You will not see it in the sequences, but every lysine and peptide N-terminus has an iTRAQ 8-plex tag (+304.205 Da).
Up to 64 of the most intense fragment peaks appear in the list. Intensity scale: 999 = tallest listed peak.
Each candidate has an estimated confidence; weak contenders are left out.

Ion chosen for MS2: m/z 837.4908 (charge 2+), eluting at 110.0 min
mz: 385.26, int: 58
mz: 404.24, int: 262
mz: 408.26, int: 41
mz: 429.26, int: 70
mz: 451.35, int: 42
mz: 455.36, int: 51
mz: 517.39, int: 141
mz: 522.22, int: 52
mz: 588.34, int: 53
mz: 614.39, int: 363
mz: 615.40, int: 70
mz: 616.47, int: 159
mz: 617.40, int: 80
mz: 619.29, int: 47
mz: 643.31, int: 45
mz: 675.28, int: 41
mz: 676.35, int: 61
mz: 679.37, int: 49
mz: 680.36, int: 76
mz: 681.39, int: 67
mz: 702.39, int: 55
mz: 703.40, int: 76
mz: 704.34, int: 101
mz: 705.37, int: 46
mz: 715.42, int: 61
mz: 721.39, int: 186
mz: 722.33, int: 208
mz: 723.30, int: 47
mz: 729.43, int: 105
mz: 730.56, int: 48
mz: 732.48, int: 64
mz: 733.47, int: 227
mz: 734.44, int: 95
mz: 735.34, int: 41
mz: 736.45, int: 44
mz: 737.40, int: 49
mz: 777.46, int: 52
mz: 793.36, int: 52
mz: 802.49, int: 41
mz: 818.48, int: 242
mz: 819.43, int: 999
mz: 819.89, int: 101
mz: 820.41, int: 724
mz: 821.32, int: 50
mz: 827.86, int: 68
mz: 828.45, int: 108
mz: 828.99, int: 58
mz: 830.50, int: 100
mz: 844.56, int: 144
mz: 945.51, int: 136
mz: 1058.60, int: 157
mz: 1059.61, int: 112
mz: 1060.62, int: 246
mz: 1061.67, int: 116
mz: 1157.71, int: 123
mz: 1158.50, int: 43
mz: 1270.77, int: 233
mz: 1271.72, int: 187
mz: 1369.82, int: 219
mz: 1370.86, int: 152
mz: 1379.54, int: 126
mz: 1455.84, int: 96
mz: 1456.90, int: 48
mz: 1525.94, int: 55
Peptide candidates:
1. VLVLDTDYK	high
Error: -11.4 ppm
Backbone bonds with an ion: 8 of 8
Protein match: Beta-lactoglobulin (LGB, P02754)
Neutral mass: 1672.967 Da
Residues whose order the peaks leave open: none
Annotation: 614.39 is y2+, 404.24 is b1+, 1060.62 is b7+, 1270.77 is y8+, 1271.72 is y8+ 13C, 616.47 is b3+, 1058.60 is y6+, 844.56 is b5+, 517.39 is b2+, 945.51 is y5+, 1157.71 is y7+, 1061.67 is b7+ 13C, 1059.61 is y6+ 13C, 828.45 is p-H2O++, 729.43 is y3+, 830.50 is y4+, 617.40 is b3+ 13C, 615.40 is y2+ 13C, 588.34 is a3+, 730.56 is y3+ 13C, 451.35 is y1+

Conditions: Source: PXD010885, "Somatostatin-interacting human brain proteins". Organism(s): Homo sapiens. Conditions of this sample: material: brain frontal lobe extract; clinical group: non-dementia postmortem; extract: streptavidin affinity capture eluate with biotinylated somatostatin peptide baits; mixed baits: SST28, SST14, SST14Δ7–10 control. Digestion of the proteins employed trypsin. How were the spectra acquired? On Orbitrap Fusion ETD, using CID. The fragment scans are low resolution (about ±0.5 m/z).